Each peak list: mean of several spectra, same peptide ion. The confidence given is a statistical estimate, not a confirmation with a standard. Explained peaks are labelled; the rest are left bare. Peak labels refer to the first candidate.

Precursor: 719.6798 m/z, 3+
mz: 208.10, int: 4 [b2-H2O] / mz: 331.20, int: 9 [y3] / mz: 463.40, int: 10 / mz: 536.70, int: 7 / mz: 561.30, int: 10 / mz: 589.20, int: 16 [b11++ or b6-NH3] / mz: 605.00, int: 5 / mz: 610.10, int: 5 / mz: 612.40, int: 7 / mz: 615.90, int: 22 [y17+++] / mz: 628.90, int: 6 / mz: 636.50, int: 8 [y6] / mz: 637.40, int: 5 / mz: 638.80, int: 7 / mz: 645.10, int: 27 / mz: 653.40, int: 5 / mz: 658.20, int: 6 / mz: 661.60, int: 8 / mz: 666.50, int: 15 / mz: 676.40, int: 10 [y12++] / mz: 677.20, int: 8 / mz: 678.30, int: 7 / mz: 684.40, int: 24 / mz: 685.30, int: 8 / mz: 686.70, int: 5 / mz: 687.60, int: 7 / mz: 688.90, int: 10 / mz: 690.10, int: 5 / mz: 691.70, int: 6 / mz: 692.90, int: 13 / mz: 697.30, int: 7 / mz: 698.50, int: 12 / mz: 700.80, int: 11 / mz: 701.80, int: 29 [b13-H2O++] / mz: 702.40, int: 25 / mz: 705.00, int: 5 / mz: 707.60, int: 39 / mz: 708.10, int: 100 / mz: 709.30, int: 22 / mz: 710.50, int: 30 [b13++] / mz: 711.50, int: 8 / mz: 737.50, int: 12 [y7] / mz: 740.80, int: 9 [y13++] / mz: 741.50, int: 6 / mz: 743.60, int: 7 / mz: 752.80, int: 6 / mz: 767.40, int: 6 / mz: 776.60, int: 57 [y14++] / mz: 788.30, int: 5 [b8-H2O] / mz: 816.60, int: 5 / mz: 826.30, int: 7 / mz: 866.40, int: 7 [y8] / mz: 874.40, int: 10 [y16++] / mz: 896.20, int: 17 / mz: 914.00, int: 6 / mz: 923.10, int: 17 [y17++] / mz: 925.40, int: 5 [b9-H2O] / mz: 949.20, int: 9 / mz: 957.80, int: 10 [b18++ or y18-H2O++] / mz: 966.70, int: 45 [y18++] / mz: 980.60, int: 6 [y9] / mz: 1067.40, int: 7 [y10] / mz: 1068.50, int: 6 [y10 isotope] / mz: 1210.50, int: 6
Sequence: QPSPPVAEHFSNETFSASPK
Certainty: confident, 99%
Formula: C96H141N25O32
Calculated monoisotopic mass: 2156.0174 Da
Matched intensity: 38%
Cleavages seen: 12 of 19
Protein's organism: Schizosaccharomyces pombe

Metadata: Sample: Schizosaccharomyces pombe. MS/MS fragmentation: CID. Fragments were measured at unit resolution, so match them within 0.5 m/z.